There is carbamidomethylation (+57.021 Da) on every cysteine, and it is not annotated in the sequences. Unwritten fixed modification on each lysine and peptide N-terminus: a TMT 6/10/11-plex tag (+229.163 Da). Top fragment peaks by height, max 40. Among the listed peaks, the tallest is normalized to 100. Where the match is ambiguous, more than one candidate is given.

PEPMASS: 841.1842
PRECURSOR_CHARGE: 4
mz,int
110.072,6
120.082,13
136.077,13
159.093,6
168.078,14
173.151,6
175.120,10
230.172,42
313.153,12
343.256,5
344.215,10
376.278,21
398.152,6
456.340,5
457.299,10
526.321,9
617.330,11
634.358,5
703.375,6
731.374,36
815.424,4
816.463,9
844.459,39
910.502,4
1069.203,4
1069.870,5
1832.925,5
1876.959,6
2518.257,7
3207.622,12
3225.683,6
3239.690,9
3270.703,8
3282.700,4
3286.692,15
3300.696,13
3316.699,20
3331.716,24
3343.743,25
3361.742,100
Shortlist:
#1 NLCNIPCSALLSSDITASVNCAKK and a calcium ion in place of two protons (+37.947 Da), position not fixed by the fragments, probability 0.40
Explained peaks: y1 at 376.278; y13 at 1876.959; b1 at 344.215; b2 at 457.299; b3 at 617.330; b4 at 731.374; b5 at 844.459; a4 at 703.375; a5 at 816.463; prec at 3361.742; cleaved tag at 230.172

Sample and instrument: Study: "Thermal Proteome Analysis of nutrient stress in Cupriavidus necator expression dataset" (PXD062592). The analysed material came from Cupriavidus necator H16. The proteins had been digested by trypsin. Instrument used: Q Exactive. Charge deconvolution was applied to those fragments whose charge was readable.